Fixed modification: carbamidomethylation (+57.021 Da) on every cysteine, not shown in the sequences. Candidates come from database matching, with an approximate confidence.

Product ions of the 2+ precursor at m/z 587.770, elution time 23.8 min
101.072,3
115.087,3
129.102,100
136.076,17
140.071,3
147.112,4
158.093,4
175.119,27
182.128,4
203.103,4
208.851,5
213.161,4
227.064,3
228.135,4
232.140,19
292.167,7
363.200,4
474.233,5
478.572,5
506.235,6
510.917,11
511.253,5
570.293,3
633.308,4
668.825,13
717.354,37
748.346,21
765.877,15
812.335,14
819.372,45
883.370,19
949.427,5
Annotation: 175.119 y1, 232.140 y2, 812.335 y7, 883.370 y8, 506.235 y9^2+, 292.167 b2, 363.200 b3, 158.093 y1-NH3, 819.372 y8-CH4SO, 136.076 immonium Y
Hits:
  YKAGFM[Oxidation]NDGR: 0.99
Modifications: oxidation on M6; Chemical formula: C50H75N15O16S; Explained intensity: 38%; Backbone bonds with an ion: 5 of 9; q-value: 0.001; Taxon: Homo sapiens

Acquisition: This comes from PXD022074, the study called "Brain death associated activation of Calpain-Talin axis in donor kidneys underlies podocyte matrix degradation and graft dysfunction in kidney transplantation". Origin (species): Homo sapiens. Experimental condition: run type: fraction series; material: kidney cortex biopsy, pooled; fraction: gel slice 06. Proteins were subjected to digestion with trypsin. Measured on Q Exactive HF.